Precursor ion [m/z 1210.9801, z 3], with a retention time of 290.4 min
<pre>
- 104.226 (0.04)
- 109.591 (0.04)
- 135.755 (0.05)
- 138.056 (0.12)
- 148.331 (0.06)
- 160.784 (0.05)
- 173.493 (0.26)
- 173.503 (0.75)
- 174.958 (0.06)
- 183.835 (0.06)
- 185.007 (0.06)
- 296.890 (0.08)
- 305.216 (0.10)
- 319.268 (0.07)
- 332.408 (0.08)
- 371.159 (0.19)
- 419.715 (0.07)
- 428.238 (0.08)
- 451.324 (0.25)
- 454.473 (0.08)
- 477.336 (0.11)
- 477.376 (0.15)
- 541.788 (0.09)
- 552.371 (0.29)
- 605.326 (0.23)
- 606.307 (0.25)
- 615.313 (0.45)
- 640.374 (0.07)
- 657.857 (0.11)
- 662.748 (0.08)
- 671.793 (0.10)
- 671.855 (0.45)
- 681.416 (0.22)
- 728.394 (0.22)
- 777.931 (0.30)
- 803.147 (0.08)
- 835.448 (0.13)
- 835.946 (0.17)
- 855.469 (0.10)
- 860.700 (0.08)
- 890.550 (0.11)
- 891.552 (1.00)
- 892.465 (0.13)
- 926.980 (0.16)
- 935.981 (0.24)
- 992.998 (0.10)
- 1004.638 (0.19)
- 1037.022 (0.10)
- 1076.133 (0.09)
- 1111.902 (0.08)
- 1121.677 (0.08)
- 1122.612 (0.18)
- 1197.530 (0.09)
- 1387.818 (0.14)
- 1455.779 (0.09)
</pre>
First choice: [+304.2071]-NADLHSGTELIVDNSMAPASDLALPLETK[+304.2071]
Conf.: almost certain, 99%
Lower-ranked matches: none
Modified residues: a TMTpro tag on the N-terminus and a TMTpro tag on K29; Calculated mass: 3629.9108 Da; Error: +2.1 ppm; Intensity explained: 61%; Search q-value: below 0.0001; Protein match: Microtubule-associated protein 4 (Map4, P27546); Position in protein: 529-557
Fragment matches: 451.324 (y1); 552.371 (y2); 681.416 (y3); 891.552 (y5); 1004.638 (y6); 605.326 (b3); 855.469 (b5); 428.238 (b5++); 615.313 (b9++); 671.855 (b10++); 1455.779 (b11); 728.394 (b11++); 777.931 (b12++); 835.448 (b13++); 892.465 (b14++); 935.981 (b15++); 1037.022 (b17++); 541.788 (b8-H2O++); 606.307 (b9-H2O++); 926.980 (b15-H2O++); 992.998 (b16-NH3++); 371.159 (internal PASD); 305.216 (tag ion); 835.946 (b13++ iso1)

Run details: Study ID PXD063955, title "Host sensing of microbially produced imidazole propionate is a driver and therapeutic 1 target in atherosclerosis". Biological source: Mus musculus. Proteolytic enzyme: trypsin. Setup: Orbitrap Fusion, HCD.